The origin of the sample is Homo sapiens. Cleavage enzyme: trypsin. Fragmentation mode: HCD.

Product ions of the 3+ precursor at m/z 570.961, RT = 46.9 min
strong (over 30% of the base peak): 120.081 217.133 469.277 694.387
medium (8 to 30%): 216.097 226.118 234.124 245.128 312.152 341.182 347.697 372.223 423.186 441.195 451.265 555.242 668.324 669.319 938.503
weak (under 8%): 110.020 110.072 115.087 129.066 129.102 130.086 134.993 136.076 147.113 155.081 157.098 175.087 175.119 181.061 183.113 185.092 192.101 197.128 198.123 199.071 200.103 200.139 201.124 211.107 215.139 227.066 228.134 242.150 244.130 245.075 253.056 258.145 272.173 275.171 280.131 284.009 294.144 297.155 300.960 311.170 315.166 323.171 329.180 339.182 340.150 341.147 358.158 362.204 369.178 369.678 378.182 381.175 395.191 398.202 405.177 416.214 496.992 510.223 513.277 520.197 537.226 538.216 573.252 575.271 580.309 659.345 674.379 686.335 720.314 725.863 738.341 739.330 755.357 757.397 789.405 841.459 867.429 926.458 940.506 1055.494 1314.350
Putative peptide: EDLTNISPFPQPPQK (prob. 0.99)
Modifications: none; Formula: C77H119N19O25; Backbone bonds with an ion: 11 of 14; Observed mass: 1709.861 Da
Marked peaks:
469.277,y(4)
694.387,y(6)
120.081,Imm-F
217.133,internal-PF-CO
938.503,y(8)
226.118,internal-PQ
347.697,y(6)^2+
668.324,b(6)-H2O
441.195,b(4)-H2O
555.242,b(5)-H2O
245.128,internal-PF
451.265,y(4)-H2O
216.097,internal-TN
372.223,y(3)
416.214,internal-TNIS
129.102,y(1)-H2O
755.357,b(7)-H2O
340.150,b(3)-H2O
841.459,y(7)
573.252,b(5)
258.145,y(2)-NH3
686.335,b(6)
227.066,b(2)-H2O
315.166,internal-NIS
201.124,internal-IS
228.134,internal-NI
329.180,internal-LTN
323.171,internal-PQP
147.113,y(1)
358.158,b(3)
185.092,internal-SP
157.098,internal-SP-CO
245.075,b(2)
580.309,y(5)-NH3
130.086,y(1)-NH3
197.128,internal-LT-H2O
311.170,internal-LTN-H2O
200.139,internal-NI-CO
215.139,internal-LT
339.182,y(6)-NH3^2+
198.123,internal-PQ-CO
183.113,internal-IS-H2O
513.277,y(9)^2+
297.155,internal-NIS-H2O
275.171,y(2)